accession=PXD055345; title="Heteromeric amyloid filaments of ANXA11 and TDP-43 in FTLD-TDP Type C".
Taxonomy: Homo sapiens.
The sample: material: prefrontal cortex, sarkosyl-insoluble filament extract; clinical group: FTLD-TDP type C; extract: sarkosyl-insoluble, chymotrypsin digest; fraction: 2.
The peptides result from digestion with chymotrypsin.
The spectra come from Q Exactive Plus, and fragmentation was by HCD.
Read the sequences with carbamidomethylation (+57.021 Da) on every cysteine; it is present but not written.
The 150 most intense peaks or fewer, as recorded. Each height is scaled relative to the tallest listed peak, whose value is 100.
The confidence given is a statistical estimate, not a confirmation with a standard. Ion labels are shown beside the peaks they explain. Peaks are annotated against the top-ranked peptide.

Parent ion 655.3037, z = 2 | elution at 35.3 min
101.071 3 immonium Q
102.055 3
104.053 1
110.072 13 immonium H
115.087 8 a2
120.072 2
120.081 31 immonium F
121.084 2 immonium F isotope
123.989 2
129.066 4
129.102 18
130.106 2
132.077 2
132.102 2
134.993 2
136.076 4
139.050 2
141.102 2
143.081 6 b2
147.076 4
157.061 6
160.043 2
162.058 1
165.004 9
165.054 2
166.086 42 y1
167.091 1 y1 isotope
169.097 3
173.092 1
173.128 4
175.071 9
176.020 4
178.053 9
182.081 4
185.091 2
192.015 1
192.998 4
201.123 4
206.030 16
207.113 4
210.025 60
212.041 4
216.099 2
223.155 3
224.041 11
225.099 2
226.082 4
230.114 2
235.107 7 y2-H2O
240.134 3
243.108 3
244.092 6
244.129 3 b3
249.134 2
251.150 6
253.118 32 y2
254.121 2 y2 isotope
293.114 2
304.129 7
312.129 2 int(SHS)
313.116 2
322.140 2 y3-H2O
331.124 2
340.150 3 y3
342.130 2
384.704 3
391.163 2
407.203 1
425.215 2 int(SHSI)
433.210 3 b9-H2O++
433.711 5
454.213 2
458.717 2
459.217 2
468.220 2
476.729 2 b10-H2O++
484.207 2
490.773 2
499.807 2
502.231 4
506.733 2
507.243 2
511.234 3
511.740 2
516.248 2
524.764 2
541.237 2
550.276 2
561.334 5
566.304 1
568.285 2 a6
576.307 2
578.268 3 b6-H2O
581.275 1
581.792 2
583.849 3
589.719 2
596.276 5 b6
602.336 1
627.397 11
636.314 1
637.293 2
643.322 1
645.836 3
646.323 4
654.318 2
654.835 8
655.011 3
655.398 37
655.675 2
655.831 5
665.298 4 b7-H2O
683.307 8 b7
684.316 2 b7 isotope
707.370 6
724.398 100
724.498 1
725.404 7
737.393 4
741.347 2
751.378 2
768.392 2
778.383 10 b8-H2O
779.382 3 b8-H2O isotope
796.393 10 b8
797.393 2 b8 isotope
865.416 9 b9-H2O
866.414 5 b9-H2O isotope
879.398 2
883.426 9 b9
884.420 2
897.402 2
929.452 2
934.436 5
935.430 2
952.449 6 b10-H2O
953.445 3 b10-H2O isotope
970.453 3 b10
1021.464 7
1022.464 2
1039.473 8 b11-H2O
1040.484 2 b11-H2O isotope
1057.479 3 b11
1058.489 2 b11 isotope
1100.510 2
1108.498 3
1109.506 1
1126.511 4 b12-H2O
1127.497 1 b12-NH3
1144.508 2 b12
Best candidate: AATQSHSISSSSF (99%)
Monoisotopic mass: 1308.5946 Da
Precursor mass error: -1.3 ppm
Explained intensity: 33%
Cleavages seen: 9 of 12
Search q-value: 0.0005
Source protein: Reticulon-3 (RTN3, O95197)
Protein's organism: Homo sapiens
Precursor neutral mass: 1308.593 Da
Specificity: one end was not made by the enzyme
Order not shown by the fragments: Q4-H6